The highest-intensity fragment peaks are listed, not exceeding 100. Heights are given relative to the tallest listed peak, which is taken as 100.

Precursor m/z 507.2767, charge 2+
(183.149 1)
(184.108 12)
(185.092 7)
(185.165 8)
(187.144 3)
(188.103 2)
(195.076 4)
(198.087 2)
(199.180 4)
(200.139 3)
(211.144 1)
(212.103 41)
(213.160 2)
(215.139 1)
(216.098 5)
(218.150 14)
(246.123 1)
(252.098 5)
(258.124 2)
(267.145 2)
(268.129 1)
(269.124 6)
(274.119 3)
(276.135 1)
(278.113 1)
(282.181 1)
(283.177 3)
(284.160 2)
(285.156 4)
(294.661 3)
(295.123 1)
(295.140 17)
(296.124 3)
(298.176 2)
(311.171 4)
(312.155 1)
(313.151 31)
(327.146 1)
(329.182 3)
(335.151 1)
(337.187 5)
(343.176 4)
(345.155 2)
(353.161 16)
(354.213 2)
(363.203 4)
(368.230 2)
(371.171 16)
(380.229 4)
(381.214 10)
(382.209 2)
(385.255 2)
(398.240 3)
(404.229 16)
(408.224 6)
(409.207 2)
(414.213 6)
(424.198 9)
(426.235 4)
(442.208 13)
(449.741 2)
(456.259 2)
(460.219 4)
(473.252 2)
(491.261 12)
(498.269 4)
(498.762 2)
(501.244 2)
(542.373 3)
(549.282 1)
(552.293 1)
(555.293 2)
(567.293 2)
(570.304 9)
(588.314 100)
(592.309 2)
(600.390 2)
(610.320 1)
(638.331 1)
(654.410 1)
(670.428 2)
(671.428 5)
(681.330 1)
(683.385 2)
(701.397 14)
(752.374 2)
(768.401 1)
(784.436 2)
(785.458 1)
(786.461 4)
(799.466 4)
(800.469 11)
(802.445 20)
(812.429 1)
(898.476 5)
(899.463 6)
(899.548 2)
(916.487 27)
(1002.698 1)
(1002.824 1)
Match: PNTLPSWAK [0.99]
Modifications: none; Elemental formula: C47H72N12O13; Monoisotopic mass: 1012.5342 Da; Explained intensity: 76%; Bonds covered: 7 of 8; Protein: Branched-chain-amino-acid aminotransferase (ilvE, Q8KC21); Protein's organism: Chlorobaculum tepidum; Residues the ladder does not order: A8-K9
Fragment annotation: 183.149 -> LP-CO internal; 184.108 -> a2+; 185.092 -> PS internal; 187.144 -> TL-CO internal; 188.103 -> NT-CO internal; 195.076 -> b2-NH3+; 198.087 -> NT-H2O internal; 200.139 -> y2-H2O+; 211.144 -> LP internal; 212.103 -> b2+; 215.139 -> TL internal; 216.098 -> NT internal; 218.150 -> y2+; 246.123 -> SW-CO internal; 258.124 -> WA internal; 274.119 -> SW internal; 285.156 -> a3+; 294.661 -> y5++; 295.140 -> b3-H2O+; 296.124 -> b3-NH3+; 298.176 -> LPS internal; 311.171 -> NTL-H2O internal; 313.151 -> b3+; 327.146 -> SWA-H2O internal; 329.182 -> NTL internal; 345.155 -> SWA internal; 353.161 -> PSW-H2O internal; 371.171 -> PSW internal; 398.240 -> a4+; 404.229 -> y3+; 408.224 -> b4-H2O+; 409.207 -> b4-NH3+; 426.235 -> b4+; 442.208 -> PSWA internal; 449.741 -> y8-H2O++; 473.252 -> y4-H2O+; 491.261 -> y4+; 498.269 -> precursor-H2O++; 498.762 -> precursor-NH3++; 570.304 -> y5-H2O+; 588.314 -> y5+; 592.309 -> b6-H2O+; 610.320 -> b6+; 683.385 -> y6-H2O+; 701.397 -> y6+; 784.436 -> y7-H2O+; 802.445 -> y7+; 898.476 -> y8-H2O+; 899.463 -> y8-NH3+; 916.487 -> y8+

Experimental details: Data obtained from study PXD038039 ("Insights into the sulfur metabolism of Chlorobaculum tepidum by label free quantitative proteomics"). The material is from Chlorobaculum tepidum TLS. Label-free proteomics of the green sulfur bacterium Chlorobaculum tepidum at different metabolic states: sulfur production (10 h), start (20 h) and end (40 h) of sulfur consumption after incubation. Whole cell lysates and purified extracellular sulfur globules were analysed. Protein digestion was performed with trypsin. The fragments were produced by HCD.